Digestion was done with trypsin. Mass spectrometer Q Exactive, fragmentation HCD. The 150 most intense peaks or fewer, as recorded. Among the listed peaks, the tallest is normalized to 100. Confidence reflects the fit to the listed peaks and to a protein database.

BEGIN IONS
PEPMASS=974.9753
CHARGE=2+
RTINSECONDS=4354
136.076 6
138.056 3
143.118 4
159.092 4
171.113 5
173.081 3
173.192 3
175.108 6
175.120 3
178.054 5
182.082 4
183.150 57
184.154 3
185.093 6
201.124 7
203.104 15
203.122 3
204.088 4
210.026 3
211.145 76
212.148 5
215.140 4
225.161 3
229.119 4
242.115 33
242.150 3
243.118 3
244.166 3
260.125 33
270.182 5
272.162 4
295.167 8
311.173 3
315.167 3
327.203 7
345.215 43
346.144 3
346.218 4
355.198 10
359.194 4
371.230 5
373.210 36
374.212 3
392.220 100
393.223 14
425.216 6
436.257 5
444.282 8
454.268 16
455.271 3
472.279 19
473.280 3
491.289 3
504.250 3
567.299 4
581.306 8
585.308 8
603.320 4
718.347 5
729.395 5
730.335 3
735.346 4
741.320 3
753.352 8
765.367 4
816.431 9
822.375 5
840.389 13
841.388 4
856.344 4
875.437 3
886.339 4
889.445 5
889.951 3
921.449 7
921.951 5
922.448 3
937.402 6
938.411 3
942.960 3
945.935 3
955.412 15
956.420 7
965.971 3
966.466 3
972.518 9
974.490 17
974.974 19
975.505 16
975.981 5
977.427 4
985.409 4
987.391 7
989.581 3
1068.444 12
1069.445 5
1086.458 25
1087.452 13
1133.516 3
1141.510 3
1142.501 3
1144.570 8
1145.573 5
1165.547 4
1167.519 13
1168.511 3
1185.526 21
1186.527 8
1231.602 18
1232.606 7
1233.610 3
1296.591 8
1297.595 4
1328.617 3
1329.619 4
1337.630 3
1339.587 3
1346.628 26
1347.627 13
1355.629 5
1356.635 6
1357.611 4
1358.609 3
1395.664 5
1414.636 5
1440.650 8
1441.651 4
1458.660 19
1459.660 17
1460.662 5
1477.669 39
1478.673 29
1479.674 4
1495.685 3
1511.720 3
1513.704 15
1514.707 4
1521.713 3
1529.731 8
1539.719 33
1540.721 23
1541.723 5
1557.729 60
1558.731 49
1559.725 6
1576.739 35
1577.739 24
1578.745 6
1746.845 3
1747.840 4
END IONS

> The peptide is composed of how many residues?
19 amino acid residues.

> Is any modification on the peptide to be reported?
Nope.

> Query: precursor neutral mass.
Multiplying (m/z − 1.00728) by 2 gives a neutral mass of 1947.936 Da.

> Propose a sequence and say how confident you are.
  TTGIVMDSGDGVSHTVPIY (confidence 99%)

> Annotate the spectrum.
- y(1), 182.082
- y(2), 295.167
- y(3), 392.220
- y(4), 491.289
- y(6), 729.395
- y(7), 816.431
- y(9), 972.518
- y(11), 1144.570
- y(12), 1231.602
- y(13), 1346.628
- y(14), 1477.669
- y(15), 1576.739
- y(17), 1746.845
- b(2), 203.104
- b(3), 260.125
- b(4), 373.210
- b(5), 472.279
- b(6), 603.320
- b(7), 718.347
- b(10), 977.427
- b(12), 1133.516
- b(14), 1357.611
- b(15), 1458.660
- b(16), 1557.729
- y(3)-H2O, 374.212
- y(4)-H2O, 473.280
- y(13)-H2O, 1328.617
- y(14)-H2O(2+), 730.335
- b(2)-H2O, 185.093
- b(3)-H2O, 242.115
- b(4)-H2O, 355.198
- b(5)-H2O, 454.268
- b(6)-H2O, 585.308
- b(15)-H2O, 1440.650
- b(16)-H2O, 1539.719
- b(18)-H2O(2+), 875.437
- a(2), 175.108
- a(4), 345.215
- a(5), 444.282
- a(14), 1329.619
- a(16), 1529.731
- p-H2O(2+), 965.971
- p(2+), 974.974
- internal GI-CO, 143.118
- internal GI, 171.113
- internal PI-CO, 183.150
- internal TV, 201.124
- internal PI, 211.145
- internal GIV, 270.182
- internal TGI, 272.162
- internal VMD, 346.144
- internal TGIV, 371.230
- internal VSHT, 425.216
- immonium Y, 136.076
- internal PI-CO+i, 184.154
- internal PI+i, 212.148
- b(3)-H2O+i, 243.118
- a(4)+i, 346.218
- y(3)+i, 393.223
- b(5)-H2O+i, 455.271
- p-H2O(2+)+i, 966.466
- y(11)+i, 1145.573
- y(12)+i, 1232.606
- y(12)+2i, 1233.610
- y(13)+i, 1347.627
- b(14)+i, 1358.609
- b(15)-H2O+i, 1441.651
- b(15)+i, 1459.660
- b(15)+2i, 1460.662
- y(14)+i, 1478.673
- y(14)+2i, 1479.674
- b(16)-H2O+i, 1540.721
- b(16)-H2O+2i, 1541.723
- b(16)+i, 1558.731
- b(16)+2i, 1559.725
- y(15)+i, 1577.739
- y(15)+2i, 1578.745
- y(17)+i, 1747.840

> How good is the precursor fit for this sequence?
With a calculated m/z of 974.9697, the error comes to +5.8 ppm.